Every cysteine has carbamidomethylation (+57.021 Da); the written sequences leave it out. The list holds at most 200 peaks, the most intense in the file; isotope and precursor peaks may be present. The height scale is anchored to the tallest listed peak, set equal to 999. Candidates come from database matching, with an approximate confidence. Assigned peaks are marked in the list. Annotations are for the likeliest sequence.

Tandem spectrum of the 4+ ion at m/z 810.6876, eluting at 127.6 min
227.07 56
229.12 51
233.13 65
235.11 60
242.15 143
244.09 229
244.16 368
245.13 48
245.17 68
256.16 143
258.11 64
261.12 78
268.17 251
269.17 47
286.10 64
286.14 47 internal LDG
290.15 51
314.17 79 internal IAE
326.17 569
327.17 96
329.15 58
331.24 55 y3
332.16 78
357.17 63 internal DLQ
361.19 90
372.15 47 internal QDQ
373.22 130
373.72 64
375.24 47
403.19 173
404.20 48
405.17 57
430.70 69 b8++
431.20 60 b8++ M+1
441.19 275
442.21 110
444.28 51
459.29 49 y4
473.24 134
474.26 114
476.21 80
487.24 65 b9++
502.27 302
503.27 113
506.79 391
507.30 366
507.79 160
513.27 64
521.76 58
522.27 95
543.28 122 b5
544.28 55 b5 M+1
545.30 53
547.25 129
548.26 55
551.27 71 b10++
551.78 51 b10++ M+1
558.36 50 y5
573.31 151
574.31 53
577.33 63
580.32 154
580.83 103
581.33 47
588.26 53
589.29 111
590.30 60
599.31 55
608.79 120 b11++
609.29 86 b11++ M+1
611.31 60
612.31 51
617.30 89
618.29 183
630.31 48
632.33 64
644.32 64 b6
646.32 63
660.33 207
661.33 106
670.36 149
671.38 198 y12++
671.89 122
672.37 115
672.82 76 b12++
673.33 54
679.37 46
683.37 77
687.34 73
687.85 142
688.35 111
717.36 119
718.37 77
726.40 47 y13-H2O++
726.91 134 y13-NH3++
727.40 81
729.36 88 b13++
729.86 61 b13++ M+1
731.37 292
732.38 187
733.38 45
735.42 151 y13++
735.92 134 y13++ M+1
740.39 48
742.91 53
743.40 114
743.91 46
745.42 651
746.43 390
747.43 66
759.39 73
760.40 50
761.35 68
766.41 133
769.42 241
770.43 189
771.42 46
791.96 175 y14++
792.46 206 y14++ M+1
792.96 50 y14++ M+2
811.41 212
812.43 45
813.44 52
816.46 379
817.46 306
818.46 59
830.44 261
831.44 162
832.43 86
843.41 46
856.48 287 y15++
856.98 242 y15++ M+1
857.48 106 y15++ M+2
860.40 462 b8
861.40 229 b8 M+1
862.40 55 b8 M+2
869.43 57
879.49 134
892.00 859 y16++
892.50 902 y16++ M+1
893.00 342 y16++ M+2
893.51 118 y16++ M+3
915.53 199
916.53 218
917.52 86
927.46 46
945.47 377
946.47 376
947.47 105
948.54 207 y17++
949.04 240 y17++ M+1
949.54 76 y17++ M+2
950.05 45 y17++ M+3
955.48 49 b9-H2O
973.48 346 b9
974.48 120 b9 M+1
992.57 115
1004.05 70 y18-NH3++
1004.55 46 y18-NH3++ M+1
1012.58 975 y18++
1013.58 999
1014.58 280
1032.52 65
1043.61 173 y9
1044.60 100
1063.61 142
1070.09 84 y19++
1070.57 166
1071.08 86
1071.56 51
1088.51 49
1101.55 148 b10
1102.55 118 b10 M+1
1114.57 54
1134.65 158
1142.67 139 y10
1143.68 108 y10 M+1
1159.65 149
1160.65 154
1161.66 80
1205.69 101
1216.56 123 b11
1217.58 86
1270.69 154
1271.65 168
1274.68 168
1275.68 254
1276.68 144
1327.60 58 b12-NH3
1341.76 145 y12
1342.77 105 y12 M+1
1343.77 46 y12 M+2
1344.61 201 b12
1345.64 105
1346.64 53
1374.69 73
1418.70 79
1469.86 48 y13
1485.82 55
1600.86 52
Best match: KLDGETTDLQDQIAELQAQVDELKVQLAK, 90%
Modifications: none
Molecular formula: C139H235N37O51
Mass error: +8.6 ppm
Matched intensity: 34%
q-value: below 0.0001

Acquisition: Species of origin: Cricetulus griseus. Recorded for this sample: strain: CHO-K1 (monoclonal antibody producing); material: cells; medium: SFM-II; treatment: 37 °C (no shift). The peptides come from proteins digested with trypsin. The measurements used Orbitrap Eclipse as the mass spectrometer and HCD for fragmentation.